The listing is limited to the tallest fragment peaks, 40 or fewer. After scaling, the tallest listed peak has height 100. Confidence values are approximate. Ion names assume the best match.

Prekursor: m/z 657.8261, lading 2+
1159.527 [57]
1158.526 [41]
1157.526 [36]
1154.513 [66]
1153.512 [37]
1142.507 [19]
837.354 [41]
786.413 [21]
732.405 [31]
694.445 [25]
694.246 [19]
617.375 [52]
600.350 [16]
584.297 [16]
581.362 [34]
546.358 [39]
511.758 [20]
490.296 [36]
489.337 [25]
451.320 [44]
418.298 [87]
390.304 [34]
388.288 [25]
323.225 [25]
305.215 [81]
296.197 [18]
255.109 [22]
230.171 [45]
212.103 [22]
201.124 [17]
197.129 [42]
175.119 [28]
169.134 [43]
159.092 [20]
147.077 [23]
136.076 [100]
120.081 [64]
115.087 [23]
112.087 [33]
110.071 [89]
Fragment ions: immonium R-NH3 112.09, immonium F 120.08, whole tag 305.22, y5-NH3 600.35, y5 617.38, y6 732.41, b4-NH3 837.35
Best hit: [+304.2071]-C[+45.9877]EDRPVVF
Match confidence: tentative, 55%
Measured neutral mass: 1313.638 Da

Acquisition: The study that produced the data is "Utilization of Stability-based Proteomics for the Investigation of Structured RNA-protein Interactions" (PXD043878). Source species: Homo sapiens. The peptides come from proteins digested with trypsin. Which instrument and fragmentation? Orbitrap Exploris 480 and HCD.